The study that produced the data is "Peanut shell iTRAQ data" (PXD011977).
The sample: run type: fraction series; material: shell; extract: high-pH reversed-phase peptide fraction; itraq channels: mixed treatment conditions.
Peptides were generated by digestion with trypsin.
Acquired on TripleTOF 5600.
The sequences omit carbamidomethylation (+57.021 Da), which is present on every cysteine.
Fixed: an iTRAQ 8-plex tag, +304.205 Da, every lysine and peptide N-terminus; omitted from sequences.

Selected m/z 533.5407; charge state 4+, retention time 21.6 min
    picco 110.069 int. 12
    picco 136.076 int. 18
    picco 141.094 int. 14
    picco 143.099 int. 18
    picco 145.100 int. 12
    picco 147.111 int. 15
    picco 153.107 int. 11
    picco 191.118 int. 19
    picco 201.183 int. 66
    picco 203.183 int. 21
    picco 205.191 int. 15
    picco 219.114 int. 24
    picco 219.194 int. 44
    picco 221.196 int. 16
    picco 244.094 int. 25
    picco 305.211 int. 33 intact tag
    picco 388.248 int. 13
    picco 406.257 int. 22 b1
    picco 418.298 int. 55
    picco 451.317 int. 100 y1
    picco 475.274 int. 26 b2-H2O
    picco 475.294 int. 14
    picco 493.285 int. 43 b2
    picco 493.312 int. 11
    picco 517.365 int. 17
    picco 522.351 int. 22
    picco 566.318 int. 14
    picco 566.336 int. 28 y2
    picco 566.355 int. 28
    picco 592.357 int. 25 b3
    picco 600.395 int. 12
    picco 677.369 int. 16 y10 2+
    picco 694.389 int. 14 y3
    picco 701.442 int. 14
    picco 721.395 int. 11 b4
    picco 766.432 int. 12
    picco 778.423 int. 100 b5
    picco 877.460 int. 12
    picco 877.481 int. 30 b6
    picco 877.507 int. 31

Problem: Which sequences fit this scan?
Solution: TSVEGVFAAGDVQDK [0.99]